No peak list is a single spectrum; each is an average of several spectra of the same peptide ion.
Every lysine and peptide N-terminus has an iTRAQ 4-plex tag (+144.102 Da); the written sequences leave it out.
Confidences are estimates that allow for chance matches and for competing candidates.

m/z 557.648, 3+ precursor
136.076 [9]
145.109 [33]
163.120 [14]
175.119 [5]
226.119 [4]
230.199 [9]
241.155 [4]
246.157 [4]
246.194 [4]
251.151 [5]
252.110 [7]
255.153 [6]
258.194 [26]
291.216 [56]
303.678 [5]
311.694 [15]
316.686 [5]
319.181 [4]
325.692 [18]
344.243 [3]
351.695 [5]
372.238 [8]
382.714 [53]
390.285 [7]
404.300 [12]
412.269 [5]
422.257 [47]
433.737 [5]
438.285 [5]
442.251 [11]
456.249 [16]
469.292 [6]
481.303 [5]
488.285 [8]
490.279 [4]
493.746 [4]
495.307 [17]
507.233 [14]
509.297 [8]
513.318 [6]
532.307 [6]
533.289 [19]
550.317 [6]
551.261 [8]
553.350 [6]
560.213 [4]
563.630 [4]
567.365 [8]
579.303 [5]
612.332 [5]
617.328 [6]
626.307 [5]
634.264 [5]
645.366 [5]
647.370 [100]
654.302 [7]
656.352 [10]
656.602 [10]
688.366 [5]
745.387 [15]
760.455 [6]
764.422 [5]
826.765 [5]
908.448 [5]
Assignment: LPGTHNFIPQMK
Certainty: confident, 99%
Also possible: none
Modifications: only the fixed ones
Formula: C71[13C]6H123N19[15N]2O18S
Explained intensity: 63%
Bond coverage: 10 of 11
Order not shown by the fragments: P2-G3
Peaks accounted for: cleaved tag at 145.109, internal PQ at 226.119, a1 at 230.199, internal HN at 252.110, b1 at 258.194, y1 at 291.216, b5-H2O²⁺ at 316.686, b5²⁺ at 325.692, b6²⁺ at 382.714, b3 at 412.269, y2 at 422.257, b7²⁺ at 456.249, b4-H2O at 495.307, internal PGTHN at 507.233, b4 at 513.318, y3-H2O at 532.307, y3-NH3 at 533.289, y3 at 550.317, y4 at 647.370, internal PGTHNF at 654.302, y5 at 760.455, b6 at 764.422

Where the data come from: This sample is of Plasmodium falciparum origin. The fragmentation method was HCD.